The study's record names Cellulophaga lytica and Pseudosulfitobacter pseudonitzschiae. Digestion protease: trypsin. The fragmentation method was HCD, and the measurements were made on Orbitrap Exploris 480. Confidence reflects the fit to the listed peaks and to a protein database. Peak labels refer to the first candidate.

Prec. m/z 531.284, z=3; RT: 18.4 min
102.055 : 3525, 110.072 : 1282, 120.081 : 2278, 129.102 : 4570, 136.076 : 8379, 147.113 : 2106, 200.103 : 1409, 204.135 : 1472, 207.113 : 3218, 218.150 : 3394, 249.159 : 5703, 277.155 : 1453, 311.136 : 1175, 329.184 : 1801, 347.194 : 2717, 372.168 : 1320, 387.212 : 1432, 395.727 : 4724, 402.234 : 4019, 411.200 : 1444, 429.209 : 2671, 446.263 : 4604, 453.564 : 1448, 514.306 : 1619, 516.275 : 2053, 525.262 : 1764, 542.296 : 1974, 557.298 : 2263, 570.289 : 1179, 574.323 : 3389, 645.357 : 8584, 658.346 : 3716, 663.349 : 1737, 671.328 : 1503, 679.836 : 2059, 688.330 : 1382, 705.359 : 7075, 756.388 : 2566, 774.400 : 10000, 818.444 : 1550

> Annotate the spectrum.
y1 = 147.113 | y2 = 218.150 | y3 = 347.194 | y4 = 446.263 | y5 = 574.323 | y6 = 645.357 | y7 = 774.400 | y12 2+ = 658.346 | b2 = 277.155 | b6 = 705.359 | b7 = 818.444 | y1-H2O = 129.102 | y3-H2O = 329.184 | y5-NH3 = 557.298 | y7-H2O = 756.388 | b6-NH3 = 688.330 | a2 = 249.159 | int(AQ) = 200.103 | int(KENG) = 429.209 | E immonium = 102.055 | Y immonium = 136.076

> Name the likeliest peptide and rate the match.
- YIKENGLEAQVEAK (secure, 99%)
Probable co-eluting peptide: SFHVKDSEFNPTGK/3 at m/z 531.60, with y2 = 204.135 | b3 = 372.168 | y4 = 402.234 | y5 = 516.275 | y6 = 663.349